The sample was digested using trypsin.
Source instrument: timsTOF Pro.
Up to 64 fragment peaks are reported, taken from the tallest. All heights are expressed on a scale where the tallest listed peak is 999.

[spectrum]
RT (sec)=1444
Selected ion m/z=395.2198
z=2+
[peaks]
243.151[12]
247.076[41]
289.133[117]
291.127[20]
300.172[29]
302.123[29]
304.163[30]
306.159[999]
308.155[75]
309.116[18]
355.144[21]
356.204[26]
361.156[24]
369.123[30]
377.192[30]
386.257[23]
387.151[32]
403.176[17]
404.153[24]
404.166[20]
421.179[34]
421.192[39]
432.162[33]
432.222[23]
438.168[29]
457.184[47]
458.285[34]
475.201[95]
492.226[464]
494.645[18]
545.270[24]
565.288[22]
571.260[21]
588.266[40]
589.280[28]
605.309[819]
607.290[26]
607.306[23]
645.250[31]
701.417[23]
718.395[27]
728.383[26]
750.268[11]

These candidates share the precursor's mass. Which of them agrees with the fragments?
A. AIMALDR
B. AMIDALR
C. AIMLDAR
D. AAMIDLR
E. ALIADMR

E - ALIADMR.

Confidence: 99%
Peak labels: 306.159 y_2, 605.309 y_5, 492.226 y_4, 289.133 y_2-NH3, 475.201 y_4-NH3, 247.076 internal DM, 421.192 y_3, 718.395 y_6, 404.166 y_3-NH3, 403.176 y_3-H2O